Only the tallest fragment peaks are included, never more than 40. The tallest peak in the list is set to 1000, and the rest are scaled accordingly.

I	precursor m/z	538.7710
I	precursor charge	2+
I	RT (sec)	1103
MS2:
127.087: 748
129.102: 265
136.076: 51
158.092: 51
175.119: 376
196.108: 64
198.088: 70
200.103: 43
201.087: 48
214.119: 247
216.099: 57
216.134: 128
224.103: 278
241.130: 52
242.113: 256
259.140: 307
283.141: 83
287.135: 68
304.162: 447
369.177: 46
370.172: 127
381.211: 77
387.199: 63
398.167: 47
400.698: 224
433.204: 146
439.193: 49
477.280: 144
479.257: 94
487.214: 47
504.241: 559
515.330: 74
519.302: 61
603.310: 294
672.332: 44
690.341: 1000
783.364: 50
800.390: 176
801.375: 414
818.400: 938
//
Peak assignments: {"y1+": 175.119, "y2+": 304.162, "y3+": 433.204, "y4+": 504.241, "y5+": 603.310, "y6+": 690.341, "y7+": 818.400, "b2+": 259.140, "b3+": 387.199, "y1-NH3+": 158.092, "y2-NH3+": 287.135, "y4-NH3+": 487.214, "y6-H2O+": 672.332, "y7-H2O+": 800.390, "y7-NH3+": 801.375, "y7-H2O++": 400.698, "b2-H2O+": 241.130, "b2-NH3+": 242.113, "b3-NH3+": 370.172, "QS-H2O internal": 198.088, "AE internal": 201.087, "QS internal": 216.099}
Rank 1: SK(+43.01)QSVAEER - low, 55% / (+43.01)-SKQSVAEER - very low, 35%
Too few site-determining ions to place the modification firmly.
From protein: Ribosomal protein L15 (PTSG_08152, F2UI53)
Protein positions: 97-105
Species: Salpingoeca rosetta
Observed mass: 1075.527 Da

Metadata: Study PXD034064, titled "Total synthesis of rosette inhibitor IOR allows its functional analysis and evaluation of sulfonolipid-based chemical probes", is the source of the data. Protease for the digest: trypsin.